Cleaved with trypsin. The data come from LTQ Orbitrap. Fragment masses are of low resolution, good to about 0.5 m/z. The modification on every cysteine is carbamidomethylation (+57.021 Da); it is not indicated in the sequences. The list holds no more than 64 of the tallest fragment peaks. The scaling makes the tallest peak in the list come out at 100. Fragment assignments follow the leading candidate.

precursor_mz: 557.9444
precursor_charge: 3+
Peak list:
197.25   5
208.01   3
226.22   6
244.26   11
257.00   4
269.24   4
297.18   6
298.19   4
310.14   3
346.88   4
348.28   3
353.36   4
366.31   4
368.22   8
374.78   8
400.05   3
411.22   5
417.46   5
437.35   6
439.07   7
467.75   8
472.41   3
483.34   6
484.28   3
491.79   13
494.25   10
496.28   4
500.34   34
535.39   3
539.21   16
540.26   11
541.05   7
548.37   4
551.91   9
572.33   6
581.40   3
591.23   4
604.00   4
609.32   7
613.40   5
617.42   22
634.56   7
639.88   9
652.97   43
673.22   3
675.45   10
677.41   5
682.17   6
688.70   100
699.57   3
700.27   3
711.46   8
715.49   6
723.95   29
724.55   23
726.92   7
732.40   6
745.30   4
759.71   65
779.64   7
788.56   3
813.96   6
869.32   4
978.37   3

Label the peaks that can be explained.
244.26 = y2; 617.42 = y12(2+); 652.97 = y13(2+); 688.70 = y14(2+); 723.95 = y15(2+); 759.71 = y16(2+); 539.21 = y17(3+); 297.18 = b4; 368.22 = b5; 609.32 = b8; 604.00 = y13-H3PO4(2+)

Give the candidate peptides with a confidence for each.
1. GPAAAALGGGPVGRES(ph)PK, probability 99%

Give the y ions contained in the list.
y2, y12, y13, y14, y15, y16 and y17.

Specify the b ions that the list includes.
b4, b5 and b8.

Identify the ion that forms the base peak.
It is y14(2+) at m/z 688.70: the last 14 residues (AALGGGPVGRESPK), charge 2+.